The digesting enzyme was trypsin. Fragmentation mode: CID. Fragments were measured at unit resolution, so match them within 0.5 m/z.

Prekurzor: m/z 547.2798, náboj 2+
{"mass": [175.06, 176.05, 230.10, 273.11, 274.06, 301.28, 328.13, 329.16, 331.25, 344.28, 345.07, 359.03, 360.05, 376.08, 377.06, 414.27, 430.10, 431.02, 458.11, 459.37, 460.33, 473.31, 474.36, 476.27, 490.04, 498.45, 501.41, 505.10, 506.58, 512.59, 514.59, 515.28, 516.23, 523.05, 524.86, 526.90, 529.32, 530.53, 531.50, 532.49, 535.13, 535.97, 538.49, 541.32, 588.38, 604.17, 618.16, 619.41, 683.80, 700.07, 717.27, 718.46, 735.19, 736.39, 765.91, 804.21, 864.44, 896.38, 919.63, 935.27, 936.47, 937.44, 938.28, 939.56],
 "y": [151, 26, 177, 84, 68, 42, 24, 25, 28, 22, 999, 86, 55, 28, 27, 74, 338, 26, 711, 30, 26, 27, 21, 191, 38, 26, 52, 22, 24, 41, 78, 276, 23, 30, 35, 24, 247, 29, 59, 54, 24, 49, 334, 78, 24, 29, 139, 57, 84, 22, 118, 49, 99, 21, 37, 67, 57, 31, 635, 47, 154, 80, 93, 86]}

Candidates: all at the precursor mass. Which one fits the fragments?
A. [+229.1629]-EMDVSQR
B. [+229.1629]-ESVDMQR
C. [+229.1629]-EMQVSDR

C
Tally of matched b and y ions: 6 for A, 4 for B and 11 for C.

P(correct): 99%
Interpreted peaks: 175.06 is y1, 476.27 is y4, 604.17 is y5, 735.19 is y6, 359.03 is b1, 490.04 is b2, 618.16 is b3, 717.27 is b4, 804.21 is b5, 273.11 is y2-NH3, 538.49 is p-H2O 2+, 718.46 is b4 iso1